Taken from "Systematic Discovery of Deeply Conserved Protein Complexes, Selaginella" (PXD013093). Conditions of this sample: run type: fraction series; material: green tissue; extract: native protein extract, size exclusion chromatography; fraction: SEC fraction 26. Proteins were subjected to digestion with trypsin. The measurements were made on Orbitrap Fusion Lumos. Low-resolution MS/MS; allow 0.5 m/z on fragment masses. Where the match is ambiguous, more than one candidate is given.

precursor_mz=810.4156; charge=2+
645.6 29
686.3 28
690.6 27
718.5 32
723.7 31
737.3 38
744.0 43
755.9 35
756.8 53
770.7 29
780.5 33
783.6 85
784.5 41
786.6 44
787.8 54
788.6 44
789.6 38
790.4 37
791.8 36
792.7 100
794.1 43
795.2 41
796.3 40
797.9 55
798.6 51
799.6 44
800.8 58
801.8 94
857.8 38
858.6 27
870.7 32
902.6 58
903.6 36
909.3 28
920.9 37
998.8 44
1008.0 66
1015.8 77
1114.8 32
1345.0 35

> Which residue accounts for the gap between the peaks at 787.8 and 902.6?
Measured gap 114.8 versus residue mass 115.0: a match to aspartate (D).

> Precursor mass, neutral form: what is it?
M = (m/z − 1.00728) × 2 = 1618.817 Da.

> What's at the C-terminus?
Lysine [K].

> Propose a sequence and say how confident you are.
* FKDDVIDETPELAK, confident

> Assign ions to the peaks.
y7+ = 787.8; y8+ = 902.6; y9+ = 1015.8; y10+ = 1114.8; y12+ = 1345.0; y13++ = 737.3; b6+ = 718.5; b11++ = 645.6; y7-NH3+ = 770.7; a6+ = 690.6; prec-H2O++ = 801.8; y8+ isotope = 903.6

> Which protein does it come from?
Uncharacterized protein (SELMODRAFT_54706, D8RWX5), residues 222 to 235; it is shared, with other genes numbering 1.

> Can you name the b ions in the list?
b6 and b11.